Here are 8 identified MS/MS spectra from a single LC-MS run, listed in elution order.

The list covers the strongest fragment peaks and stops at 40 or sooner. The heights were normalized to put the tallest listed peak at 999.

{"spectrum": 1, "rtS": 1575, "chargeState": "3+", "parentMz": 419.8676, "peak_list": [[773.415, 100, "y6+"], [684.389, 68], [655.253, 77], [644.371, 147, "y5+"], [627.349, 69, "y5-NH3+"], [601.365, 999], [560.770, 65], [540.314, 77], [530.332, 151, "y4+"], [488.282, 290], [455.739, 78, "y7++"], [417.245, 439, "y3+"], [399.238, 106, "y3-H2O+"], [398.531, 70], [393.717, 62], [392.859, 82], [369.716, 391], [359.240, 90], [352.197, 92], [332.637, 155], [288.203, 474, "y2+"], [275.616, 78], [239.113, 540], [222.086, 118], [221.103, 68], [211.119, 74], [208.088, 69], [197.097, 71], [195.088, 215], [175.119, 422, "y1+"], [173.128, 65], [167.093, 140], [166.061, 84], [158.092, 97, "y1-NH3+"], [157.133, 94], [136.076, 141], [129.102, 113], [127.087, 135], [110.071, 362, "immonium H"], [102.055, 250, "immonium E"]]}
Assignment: M[Oxidation]AEHENIEIR
Reliability: confident
Could also be: nothing close
Mass error: -0.8 ppm; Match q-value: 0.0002; Protein: UDP-galactopyranose mutase (RAM_01135, A0A9R0NQG3); Residues: 221-230

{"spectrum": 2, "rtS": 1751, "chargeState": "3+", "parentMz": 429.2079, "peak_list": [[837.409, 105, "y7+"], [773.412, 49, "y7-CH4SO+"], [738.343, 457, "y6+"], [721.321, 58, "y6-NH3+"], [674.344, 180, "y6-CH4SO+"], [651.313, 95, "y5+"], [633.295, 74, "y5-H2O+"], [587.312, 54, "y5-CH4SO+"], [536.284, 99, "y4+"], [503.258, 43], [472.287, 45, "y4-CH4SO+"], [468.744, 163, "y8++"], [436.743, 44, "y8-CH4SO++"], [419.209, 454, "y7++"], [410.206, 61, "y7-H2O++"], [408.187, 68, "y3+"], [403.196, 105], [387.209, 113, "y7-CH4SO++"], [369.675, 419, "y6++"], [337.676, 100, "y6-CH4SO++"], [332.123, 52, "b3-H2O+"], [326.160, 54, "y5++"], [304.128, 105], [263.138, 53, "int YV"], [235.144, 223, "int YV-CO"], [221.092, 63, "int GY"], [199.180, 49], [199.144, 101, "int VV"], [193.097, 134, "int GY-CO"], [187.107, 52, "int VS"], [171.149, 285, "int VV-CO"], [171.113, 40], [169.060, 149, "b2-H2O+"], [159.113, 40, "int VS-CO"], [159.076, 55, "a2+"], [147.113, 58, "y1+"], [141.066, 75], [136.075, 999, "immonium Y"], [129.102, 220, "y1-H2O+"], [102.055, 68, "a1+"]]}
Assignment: EGYVVSDKM[Oxidation]NK
Reliability: confident
Could also be: nothing close
Mass error: -0.1 ppm; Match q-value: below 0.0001; Protein: Small ribosomal subunit protein uS17 (rpsQ, A0A9R0U646); Residues: 18-28

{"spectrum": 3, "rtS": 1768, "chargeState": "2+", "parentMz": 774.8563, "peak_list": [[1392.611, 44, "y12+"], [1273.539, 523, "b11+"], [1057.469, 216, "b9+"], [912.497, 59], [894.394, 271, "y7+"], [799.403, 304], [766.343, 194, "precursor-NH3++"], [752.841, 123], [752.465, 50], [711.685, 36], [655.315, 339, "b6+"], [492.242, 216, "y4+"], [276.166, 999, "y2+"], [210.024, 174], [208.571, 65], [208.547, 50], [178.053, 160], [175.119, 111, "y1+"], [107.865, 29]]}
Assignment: RNTPADWTDTDTR
Reliability: fairly confident
Could also be: nothing close
Mass error: +1.0 ppm; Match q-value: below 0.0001; Protein: Transketolase (RAM_14275, A0A9R0NVE1); Residues: 16-28

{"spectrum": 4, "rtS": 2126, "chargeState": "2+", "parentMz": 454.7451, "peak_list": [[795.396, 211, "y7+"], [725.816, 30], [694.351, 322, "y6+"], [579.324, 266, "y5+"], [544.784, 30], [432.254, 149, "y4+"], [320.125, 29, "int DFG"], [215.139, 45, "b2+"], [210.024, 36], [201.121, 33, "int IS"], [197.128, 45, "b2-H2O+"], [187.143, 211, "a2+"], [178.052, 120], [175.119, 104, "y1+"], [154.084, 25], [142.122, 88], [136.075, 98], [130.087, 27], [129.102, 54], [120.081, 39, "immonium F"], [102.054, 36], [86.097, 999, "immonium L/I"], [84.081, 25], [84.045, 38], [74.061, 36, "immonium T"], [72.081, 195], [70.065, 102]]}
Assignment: ITDFGISR
Reliability: confident
Could also be: nothing close
Mass error: -0.8 ppm; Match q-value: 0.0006

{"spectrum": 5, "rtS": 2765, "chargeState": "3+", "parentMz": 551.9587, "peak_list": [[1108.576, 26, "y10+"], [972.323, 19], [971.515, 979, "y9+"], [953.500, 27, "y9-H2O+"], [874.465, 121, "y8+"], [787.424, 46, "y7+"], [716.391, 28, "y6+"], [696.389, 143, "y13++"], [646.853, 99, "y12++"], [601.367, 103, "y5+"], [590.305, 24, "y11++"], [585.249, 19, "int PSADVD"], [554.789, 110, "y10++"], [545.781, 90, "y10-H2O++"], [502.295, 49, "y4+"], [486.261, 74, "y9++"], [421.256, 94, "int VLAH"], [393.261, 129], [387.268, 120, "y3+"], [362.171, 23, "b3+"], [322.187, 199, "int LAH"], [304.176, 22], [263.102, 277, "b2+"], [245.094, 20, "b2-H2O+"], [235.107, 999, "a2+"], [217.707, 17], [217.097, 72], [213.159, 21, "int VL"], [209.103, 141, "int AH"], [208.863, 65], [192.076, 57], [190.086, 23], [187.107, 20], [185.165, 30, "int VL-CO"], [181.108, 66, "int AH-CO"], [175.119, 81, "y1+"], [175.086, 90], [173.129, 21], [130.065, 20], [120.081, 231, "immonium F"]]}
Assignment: DFVLAHPSADVDVLR
Reliability: confident
Could also be: nothing close
Mass error: +1.2 ppm; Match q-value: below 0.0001; Protein: L-glutamate gamma-semialdehyde dehydrogenase (RAM_13525, A0A9R0NV43); Residues: 299-313

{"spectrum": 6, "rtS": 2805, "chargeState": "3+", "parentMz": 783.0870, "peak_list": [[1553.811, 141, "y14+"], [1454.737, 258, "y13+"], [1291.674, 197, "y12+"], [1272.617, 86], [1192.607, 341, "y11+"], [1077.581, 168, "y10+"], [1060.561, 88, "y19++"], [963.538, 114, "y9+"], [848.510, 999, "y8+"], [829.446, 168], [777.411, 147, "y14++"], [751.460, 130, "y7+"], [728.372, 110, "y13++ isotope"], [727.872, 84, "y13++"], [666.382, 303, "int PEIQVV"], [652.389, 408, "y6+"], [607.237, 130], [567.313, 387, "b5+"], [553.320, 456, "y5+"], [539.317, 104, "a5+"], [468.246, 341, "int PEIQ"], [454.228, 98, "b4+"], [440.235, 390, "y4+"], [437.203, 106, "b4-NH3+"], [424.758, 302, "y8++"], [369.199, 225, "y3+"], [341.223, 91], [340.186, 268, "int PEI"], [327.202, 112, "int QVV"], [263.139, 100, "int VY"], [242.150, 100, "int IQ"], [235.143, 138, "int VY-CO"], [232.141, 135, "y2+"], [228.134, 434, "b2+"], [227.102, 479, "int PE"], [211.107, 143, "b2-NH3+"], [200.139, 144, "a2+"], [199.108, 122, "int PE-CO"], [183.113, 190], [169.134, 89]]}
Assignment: INPEIQVVYVDNDPVVLAHGR
Reliability: confident
Could also be: nothing close
Mass error: +2.5 ppm; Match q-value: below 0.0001; Protein: S-adenosyl methyltransferase (RAM_46360, A0A9R0P7N4); Residues: 88-108

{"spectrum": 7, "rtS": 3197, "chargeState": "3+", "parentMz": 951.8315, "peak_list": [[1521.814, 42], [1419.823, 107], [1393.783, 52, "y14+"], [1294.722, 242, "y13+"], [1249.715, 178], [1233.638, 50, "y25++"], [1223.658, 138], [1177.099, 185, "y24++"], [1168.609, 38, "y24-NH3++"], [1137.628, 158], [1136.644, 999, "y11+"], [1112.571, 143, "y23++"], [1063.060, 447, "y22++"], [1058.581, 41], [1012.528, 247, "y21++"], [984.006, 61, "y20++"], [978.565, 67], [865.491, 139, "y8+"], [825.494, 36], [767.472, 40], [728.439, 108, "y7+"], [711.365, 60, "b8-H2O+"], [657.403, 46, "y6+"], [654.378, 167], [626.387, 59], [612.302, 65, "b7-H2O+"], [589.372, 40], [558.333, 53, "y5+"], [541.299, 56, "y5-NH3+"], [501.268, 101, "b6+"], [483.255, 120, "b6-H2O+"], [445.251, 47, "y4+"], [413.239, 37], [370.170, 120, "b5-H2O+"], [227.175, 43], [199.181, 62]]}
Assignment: ATGGTIEVTGGDTTAQVASSALHAVLAQAR
Reliability: fairly confident
Could also be: nothing close
Mass error: +3.5 ppm; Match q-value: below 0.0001; Protein: Mn-dependent transcriptional regulator (RAM_12290, A0A9R0U7T5); Residues: 209-238
Apparently also in the isolation window: LLADAGLLPDVVHTSLLR (2+, m/z 952.06): 227.175 [b2+], 413.239 [b4+], 654.378 [b7+], 825.494 [y7+], 1249.715 [y11+], 1419.823 [y13+]

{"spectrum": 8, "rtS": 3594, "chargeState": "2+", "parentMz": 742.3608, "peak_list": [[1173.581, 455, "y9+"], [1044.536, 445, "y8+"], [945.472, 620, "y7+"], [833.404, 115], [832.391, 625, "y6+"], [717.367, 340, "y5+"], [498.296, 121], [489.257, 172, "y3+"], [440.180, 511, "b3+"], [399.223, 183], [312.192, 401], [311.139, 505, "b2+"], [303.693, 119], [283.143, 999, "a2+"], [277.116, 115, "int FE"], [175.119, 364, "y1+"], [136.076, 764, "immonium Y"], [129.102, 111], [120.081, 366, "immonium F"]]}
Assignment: YFEVIDEVWQR
Reliability: fairly confident
Could also be: nothing close
Mass error: -4.9 ppm; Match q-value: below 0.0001; Protein: Aminopeptidase N (RAM_34975, A0A9R0P384); Residues: 782-792

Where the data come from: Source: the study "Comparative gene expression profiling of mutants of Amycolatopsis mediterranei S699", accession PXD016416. The sample was sourced from Amycolatopsis mediterranei S699. Sample conditions: material: cells. Digestion protease: trypsin. The experiment used Q Exactive as its mass spectrometer.